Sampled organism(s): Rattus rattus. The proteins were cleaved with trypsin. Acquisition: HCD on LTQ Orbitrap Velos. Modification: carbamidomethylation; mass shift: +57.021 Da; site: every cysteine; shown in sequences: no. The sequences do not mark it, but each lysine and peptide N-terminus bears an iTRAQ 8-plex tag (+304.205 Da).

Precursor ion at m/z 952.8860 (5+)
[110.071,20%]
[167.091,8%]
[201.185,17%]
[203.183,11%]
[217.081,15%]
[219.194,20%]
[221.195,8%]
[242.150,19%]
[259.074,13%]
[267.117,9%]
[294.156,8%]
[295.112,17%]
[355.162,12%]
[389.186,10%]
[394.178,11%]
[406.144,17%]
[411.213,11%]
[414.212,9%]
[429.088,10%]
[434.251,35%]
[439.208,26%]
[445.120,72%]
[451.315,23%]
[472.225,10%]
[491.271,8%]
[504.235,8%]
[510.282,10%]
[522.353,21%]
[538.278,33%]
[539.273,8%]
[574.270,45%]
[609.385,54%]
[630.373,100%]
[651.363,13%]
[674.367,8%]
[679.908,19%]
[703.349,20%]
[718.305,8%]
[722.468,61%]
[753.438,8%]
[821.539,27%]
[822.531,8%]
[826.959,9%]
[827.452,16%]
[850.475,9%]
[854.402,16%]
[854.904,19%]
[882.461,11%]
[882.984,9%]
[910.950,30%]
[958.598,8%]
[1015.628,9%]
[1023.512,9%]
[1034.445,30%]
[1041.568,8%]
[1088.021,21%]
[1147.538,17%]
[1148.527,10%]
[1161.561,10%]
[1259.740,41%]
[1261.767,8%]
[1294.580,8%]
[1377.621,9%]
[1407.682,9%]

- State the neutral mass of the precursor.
  4759.394 Da [(m/z − 1.00728) × 5].

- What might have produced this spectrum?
  1) EGPDGCNIFIYHLPQEFTDSEILQM(ox)FVPFGHVISAK - 99%

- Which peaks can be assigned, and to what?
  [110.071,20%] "H immonium"
[167.091,8%] "?"
[201.185,17%] "?"
[203.183,11%] "?"
[217.081,15%] "internal TD"
[219.194,20%] "?"
[221.195,8%] "?"
[242.150,19%] "internal LQ"
[259.074,13%] "?"
[267.117,9%] "internal M(ox)F-CO"
[294.156,8%] "internal GHV"
[295.112,17%] "internal M(ox)F"
[355.162,12%] "internal PQE"
[389.186,10%] "internal LQM(ox)"
[394.178,11%] "internal M(ox)FV"
[406.144,17%] "?"
[411.213,11%] "?"
[414.212,9%] "internal IYH"
[429.088,10%] "?"
[434.251,35%] "b1"
[439.208,26%] "internal PFGH"
[445.120,72%] "?"
[451.315,23%] "y1"
[472.225,10%] "?"
[491.271,8%] "b2"
[504.235,8%] "?"
[510.282,10%] "?"
[522.353,21%] "y2"
[538.278,33%] "internal PFGHV"
[539.273,8%] "internal PFGHV M+1"
[574.270,45%] "?"
[609.385,54%] "y3"
[630.373,100%] "y9 2+"
[651.363,13%] "internal PFGHVI"
[674.367,8%] "?"
[679.908,19%] "y10 2+"
[703.349,20%] "b4"
[718.305,8%] "internal PQEFTD"
[722.468,61%] "y4"
[753.438,8%] "y11 2+"
[821.539,27%] "y5"
[822.531,8%] "y5 M+1"
[826.959,9%] "y12 2+"
[827.452,16%] "y12 2+ M+1"
[850.475,9%] "?"
[854.402,16%] "b12 2+"
[854.904,19%] "b12 2+ M+1"
[882.461,11%] "y13-NH3 2+"
[882.984,9%] "?"
[910.950,30%] "b13 2+"
[958.598,8%] "y6"
[1015.628,9%] "y7"
[1023.512,9%] "b15 2+"
[1034.445,30%] "b7"
[1041.568,8%] "?"
[1088.021,21%] "b16 2+"
[1147.538,17%] "b8"
[1148.527,10%] "b8 M+1"
[1161.561,10%] "b17 2+"
[1259.740,41%] "y9"
[1261.767,8%] "?"
[1294.580,8%] "b9"
[1377.621,9%] "b21 2+"
[1407.682,9%] "b10"

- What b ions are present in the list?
  b1, b2, b4, b7, b8, b9, b10, b12, b13, b15, b16, b17 and b21.